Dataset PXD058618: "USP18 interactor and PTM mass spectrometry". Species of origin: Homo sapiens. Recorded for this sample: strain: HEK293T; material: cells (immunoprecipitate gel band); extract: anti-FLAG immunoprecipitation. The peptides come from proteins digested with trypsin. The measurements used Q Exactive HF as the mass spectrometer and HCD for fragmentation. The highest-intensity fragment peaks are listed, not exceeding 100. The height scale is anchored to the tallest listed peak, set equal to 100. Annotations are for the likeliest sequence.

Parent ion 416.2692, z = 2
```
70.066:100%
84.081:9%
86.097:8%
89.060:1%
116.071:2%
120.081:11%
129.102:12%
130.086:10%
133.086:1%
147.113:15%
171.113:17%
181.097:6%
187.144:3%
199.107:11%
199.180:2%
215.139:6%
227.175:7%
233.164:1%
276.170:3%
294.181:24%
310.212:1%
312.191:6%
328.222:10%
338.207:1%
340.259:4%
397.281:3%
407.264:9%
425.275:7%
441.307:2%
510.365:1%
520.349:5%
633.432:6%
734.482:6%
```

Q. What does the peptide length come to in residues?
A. 7 amino acid residues.

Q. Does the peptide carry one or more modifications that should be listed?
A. No, none to report.

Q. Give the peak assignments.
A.
mz,ion
70.066,P immonium
84.081,K-NH3 immonium
86.097,L/I immonium
120.081,F immonium
129.102,y1-H2O
130.086,y1-NH3
147.113,y1
171.113,internal TP-CO
181.097,internal TP-H2O
187.144,a2
199.107,internal TP
199.180,internal II-CO
215.139,b2
227.175,internal II
276.170,y2-H2O
294.181,y2
312.191,b3
397.281,a4
407.264,y3
425.275,b4
520.349,y4

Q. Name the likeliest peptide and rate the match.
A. LTPIIFK, 0.98

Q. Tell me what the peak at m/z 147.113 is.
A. m/z 147.113, ion y1, the last residue (K), charge 1+.

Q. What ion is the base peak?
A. m/z 70.066 is labelled P immonium, which refers to the immonium ion of proline.

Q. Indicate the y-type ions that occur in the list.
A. y1, y2, y3 and y4.